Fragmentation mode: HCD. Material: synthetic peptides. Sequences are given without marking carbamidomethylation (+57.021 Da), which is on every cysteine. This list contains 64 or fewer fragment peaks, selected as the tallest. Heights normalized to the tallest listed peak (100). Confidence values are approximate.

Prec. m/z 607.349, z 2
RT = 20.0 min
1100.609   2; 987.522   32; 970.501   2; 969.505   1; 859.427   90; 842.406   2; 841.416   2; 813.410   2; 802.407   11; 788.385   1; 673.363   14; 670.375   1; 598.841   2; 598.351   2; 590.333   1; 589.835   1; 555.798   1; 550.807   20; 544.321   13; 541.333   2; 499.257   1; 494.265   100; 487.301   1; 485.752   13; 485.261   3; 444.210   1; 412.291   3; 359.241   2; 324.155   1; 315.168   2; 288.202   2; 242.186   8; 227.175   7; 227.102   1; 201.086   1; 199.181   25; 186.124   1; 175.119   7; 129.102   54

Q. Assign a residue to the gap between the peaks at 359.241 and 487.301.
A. They sit 128.060 apart, and that matches glutamine (Q) (residue mass 128.059).

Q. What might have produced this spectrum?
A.
1. LLKGEEGQALR (99%)

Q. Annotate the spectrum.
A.
mz,ion
494.265,y_9^2
859.427,y_8
987.522,y_9
199.181,a_2
550.807,y_10^2
673.363,y_6
544.321,y_5
485.752,y_9-NH3^2
802.407,y_7
242.186,internal LK
175.119,y_1
227.175,b_2
412.291,b_4
485.261,y_9-H2O^2
842.406,y_8-NH3
359.241,y_3
598.841,p-NH3^2
1100.609,y_10
541.333,b_5
841.416,y_8-H2O
315.168,internal KGE
970.501,y_9-NH3
288.202,y_2
487.301,y_4
444.210,internal KGEE
186.124,internal KG
670.375,b_6
969.505,y_9-H2O

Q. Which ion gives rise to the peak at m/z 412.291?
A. The ion b_4 accounts for m/z 412.291: the first 4 residues (LLKG), charge 1+.

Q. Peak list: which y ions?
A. y1, y2, y3, y4, y5, y6, y7, y8, y9 and y10.

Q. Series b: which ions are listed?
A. b2, b4, b5 and b6.